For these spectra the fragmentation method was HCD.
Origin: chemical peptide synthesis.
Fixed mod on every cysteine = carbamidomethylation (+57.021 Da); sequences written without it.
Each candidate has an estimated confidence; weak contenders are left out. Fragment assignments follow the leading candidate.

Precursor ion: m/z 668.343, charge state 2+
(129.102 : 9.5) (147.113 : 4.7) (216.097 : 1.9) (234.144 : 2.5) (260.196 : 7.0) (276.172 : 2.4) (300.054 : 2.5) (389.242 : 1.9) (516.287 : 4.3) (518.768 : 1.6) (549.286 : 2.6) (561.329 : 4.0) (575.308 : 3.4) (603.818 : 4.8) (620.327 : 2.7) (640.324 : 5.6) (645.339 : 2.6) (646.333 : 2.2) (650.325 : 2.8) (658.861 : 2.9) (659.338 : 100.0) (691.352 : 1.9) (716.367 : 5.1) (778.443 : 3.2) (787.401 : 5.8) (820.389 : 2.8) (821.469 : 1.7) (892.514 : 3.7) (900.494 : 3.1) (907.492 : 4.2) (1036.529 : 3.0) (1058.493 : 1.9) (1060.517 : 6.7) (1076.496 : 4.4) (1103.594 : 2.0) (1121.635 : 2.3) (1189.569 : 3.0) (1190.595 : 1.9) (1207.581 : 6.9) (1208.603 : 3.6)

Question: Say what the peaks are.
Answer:
276.172  b2+
516.287  y5+
549.286  b4+
620.327  b5+
645.339  y6+
659.338  p-H2O++
691.352  b6+
716.367  y7+
787.401  y8+
820.389  b7+
900.494  y9+
1060.517  y10+
1189.569  y11-H2O+
1207.581  y11+

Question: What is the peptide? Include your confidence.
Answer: KFCLAAEGLGNR
Confidence: 99%
Next best: none in contention

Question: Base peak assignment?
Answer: That peak, m/z 659.338, is p-H2O++: the whole peptide after loss of water.

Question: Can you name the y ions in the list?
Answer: y5, y6, y7, y8, y9, y10 and y11.

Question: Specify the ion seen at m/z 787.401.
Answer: For m/z 787.401, the assignment is y8+: the last 8 residues (AAEGLGNR), charge 1+.